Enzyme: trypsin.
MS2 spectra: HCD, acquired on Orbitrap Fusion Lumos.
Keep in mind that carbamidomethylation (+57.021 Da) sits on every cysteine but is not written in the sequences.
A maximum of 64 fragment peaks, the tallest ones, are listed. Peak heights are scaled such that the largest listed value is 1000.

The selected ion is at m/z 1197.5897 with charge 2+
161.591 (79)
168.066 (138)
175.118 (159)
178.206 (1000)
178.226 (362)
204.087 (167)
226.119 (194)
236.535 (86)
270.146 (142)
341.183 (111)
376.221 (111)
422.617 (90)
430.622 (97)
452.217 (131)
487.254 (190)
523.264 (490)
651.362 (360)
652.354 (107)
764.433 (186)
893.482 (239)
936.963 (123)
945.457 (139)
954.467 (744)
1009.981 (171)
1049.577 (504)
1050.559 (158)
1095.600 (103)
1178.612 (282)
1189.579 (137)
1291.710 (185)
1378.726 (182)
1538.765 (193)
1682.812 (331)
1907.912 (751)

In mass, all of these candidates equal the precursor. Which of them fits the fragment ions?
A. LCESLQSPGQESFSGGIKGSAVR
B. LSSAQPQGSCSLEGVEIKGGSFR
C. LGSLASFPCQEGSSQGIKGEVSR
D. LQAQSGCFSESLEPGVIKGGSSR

Which one? B, LSSAQPQGSCSLEGVEIKGGSFR. The number of matched b and y ions is 1 for A, 14 for B, 1 for C and 1 for D.

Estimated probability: 99%
Peak identities:
mz,ion
175.118,y1
523.264,y5
651.362,y6
764.433,y7
893.482,y8
1049.577,y10
1178.612,y11
1291.710,y12
1378.726,y13
1538.765,y14
1682.812,y16
1907.912,y18
954.467,y18++
487.254,b5
945.457,y18-H2O++
1009.981,y19-NH3++
270.146,b3-H2O
341.183,b4-H2O
226.119,int(QP)